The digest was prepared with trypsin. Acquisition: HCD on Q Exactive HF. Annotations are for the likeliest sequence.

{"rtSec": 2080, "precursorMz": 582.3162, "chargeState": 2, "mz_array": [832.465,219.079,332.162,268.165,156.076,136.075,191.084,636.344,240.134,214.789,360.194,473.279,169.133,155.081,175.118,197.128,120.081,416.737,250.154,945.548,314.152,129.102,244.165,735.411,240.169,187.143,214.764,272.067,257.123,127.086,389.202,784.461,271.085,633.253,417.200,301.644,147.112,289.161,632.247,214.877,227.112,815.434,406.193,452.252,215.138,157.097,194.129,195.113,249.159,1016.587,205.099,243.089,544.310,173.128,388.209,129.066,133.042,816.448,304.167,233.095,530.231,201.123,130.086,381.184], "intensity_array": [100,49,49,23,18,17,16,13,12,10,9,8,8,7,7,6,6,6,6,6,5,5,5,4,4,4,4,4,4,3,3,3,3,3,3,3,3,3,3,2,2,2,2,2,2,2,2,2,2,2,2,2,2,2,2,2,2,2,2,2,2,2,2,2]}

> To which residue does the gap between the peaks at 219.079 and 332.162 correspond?
The gap equals 113.083 and corresponds to leucine or isoleucine (L/I), which has a residue mass of 113.084.

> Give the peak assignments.
175.118: y1
289.161: y3
360.194: y4
473.279: y5
636.344: y6
735.411: y7
832.465: y8
416.737: y8^2
945.548: y9
1016.587: y10
219.079: b2
332.162: b3
815.434: y8-17
155.081: b2-64
268.165: b3-64
314.152: b3-18
191.084: a2
304.167: a3
129.066: internal AG
169.133: internal PV-28
197.128: internal PV
544.310: internal PVYLA
136.075: imm. Y

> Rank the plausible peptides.
M(ox)ALPVYLAGGR (prob. 0.99)

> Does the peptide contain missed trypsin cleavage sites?
There are none.